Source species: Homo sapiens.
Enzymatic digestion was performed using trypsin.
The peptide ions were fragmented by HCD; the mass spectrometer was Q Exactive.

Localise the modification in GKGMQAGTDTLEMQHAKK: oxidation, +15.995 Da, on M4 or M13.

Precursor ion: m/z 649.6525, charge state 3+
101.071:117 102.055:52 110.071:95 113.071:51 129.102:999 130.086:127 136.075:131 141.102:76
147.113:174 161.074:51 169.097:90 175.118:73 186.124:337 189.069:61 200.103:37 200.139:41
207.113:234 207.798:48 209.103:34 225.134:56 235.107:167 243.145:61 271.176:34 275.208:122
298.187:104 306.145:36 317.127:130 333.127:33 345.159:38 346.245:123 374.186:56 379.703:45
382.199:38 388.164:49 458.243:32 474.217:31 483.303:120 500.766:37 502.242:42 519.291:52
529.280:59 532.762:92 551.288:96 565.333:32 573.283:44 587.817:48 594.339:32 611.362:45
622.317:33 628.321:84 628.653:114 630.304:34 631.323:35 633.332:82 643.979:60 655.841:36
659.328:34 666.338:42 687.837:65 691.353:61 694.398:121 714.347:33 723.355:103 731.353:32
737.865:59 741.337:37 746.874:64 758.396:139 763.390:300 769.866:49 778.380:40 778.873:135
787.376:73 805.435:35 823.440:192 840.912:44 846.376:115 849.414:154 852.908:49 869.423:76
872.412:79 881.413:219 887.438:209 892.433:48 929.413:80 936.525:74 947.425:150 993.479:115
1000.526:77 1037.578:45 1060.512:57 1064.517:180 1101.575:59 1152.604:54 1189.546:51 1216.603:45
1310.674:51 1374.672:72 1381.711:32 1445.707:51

The site is M13, and the peptide is written GKGMQAGTDTLEM(ox)QHAKK. ion(s): y6 at 758.396, y7 at 887.438 and b10 at 947.425 | fits: M13 | does not fit: M4.

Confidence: confident, 99%
Explained peaks:
147.113  y1
275.208  y2
346.245  y3
483.303  y4
611.362  y5
758.396  y6
379.703  y6^2
887.438  y7
1000.526  y8
500.766  y8^2
1101.575  y9
551.288  y9^2
1216.603  y10
659.328  y11^2
1374.672  y12
687.837  y12^2
1445.707  y13
723.355  y13^2
787.376  y14^2
852.908  y15^2
881.413  y16^2
186.124  b2
243.145  b3
374.186  b4
502.242  b5
573.283  b6
630.304  b7
731.353  b8
846.376  b9
947.425  b10
474.217  b10^2
1060.512  b11
1189.546  b12
129.102  y1-H2O
130.086  y1-NH3
594.339  y5-NH3
694.398  y6-CH4SO
823.440  y7-CH4SO
869.423  y7-H2O
936.525  y8-CH4SO
1037.578  y9-CH4SO
519.291  y9-CH4SO^2
1152.604  y10-CH4SO
1310.674  y12-CH4SO
655.841  y12-CH4SO^2
1381.711  y13-CH4SO
691.353  y13-CH4SO^2
714.347  y13-H2O^2
778.380  y14-H2O^2
778.873  y14-NH3^2
849.414  y16-CH4SO^2
872.412  y16-H2O^2
169.097  b2-NH3
225.134  b3-H2O
113.071  b3-H2O^2
929.413  b10-H2O
628.321  precursor-CH4SO^3
643.979  precursor-NH3^3
161.074  internal GM-CO
189.069  internal GM
200.103  internal QA
200.139  internal AK
209.103  internal HA
317.127  internal GMQ
388.164  internal GMQA
101.071  imm(Q)
102.055  imm(E)
110.071  imm(H)
628.653  precursor-CH4SO^3 isotope